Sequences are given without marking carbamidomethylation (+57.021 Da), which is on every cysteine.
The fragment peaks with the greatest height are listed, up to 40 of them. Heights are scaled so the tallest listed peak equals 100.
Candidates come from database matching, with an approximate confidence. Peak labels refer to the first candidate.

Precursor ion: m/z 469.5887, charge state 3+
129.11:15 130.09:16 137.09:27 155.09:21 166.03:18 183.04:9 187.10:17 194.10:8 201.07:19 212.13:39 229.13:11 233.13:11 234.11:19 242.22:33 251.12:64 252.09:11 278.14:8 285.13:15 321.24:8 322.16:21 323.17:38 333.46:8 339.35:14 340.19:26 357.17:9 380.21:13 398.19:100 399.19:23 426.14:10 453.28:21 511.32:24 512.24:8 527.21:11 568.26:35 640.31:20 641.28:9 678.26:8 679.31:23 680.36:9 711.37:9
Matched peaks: 155.09: y1+, 212.13: y2+, 340.19: y3+, 453.28: y4+, 568.26: y5+, 251.12: b2+, 398.19: b3+, 511.32: b4+, 640.31: b5+, 711.37: b6+, 137.09: y1-H2O+, 194.10: y2-H2O+, 322.16: y3-H2O+, 323.17: y3-NH3+, 679.31: y6-NH3+, 233.13: b2-H2O+, 380.21: b3-H2O+, 399.19: b3+ isotope, 512.24: b4+ isotope, 641.28: b5+ isotope, 680.36: y6-NH3+ isotope
Possible sequences:
1) IHFIEAQDLQGK(+8.01) (prob. 0.99)
Mods: a heavy SILAC label on K12 | Monoisotopic mass: 1405.7445 Da | Precursor mass error: -0.2 ppm | Explained intensity: 68% | Taxon: Homo sapiens

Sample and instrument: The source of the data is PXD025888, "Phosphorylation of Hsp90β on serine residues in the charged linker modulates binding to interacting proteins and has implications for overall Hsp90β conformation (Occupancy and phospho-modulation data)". This one is from Homo sapiens. Mass spectrometer used: Orbitrap Fusion. MS2 resolution: low (0.5 m/z tolerance).